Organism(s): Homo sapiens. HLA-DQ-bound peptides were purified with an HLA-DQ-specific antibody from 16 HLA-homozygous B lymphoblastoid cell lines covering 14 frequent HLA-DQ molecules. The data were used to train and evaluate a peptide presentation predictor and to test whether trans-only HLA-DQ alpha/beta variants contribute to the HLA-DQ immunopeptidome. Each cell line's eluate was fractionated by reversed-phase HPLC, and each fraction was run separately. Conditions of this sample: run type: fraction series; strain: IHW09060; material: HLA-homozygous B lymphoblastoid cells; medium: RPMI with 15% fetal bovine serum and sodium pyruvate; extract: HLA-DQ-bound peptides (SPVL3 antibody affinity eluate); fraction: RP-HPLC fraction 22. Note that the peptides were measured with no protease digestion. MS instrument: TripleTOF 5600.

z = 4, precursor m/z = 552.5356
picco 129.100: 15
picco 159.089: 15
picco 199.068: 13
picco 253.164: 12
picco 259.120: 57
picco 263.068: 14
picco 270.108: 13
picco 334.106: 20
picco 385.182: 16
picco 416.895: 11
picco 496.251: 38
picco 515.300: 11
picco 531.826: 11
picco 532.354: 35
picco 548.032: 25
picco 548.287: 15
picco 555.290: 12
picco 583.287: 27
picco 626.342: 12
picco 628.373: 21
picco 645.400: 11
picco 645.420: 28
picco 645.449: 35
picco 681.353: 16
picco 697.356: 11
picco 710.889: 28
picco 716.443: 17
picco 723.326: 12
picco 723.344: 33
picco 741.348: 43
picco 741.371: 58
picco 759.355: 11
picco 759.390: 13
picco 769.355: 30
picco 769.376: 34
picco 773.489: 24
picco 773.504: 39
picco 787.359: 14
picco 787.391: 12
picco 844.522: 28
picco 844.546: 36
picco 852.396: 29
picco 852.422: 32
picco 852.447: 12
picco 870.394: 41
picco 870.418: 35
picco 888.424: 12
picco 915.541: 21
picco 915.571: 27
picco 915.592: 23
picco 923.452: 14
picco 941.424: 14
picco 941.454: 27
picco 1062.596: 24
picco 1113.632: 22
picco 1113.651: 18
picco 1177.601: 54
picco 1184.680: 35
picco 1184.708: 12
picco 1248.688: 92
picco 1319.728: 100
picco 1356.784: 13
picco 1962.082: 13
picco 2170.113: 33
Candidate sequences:
* EDLRSWTAADM[Oxidation]AAQITKRK | 99%
Modified residues: oxidation on M11
Molecular formula: C93H155N29O31S
Backbone bonds with an ion: 10 of 18
Order not shown by the fragments: E1-W6, T16-K19
Matched peaks: y4 = 532.354; y5 = 645.449; y6 = 773.504; y7 = 844.546; y8 = 915.571; y9 = 1062.596; y9²⁺ = 531.826; y10 = 1177.601; y11 = 1248.688; y11³⁺ = 416.895; y12 = 1319.728; y13²⁺ = 710.889; b6 = 787.359; b7 = 888.424; y1-H2O = 129.100; y10-CH4SO = 1113.651; y11-CH4SO = 1184.680; y13-CH4SO = 1356.784; b4-H2O = 496.251; b5-H2O = 583.287; b6-H2O = 769.355; b6-H2O²⁺ = 385.182; b7-H2O = 870.418; b8-H2O = 941.454; a6 = 759.390; precursor-H2O⁴⁺ = 548.032; precursor-NH3⁴⁺ = 548.287; int. DM[Oxidation] = 263.068; int. ADM[Oxidation] = 334.106; imm. W = 159.089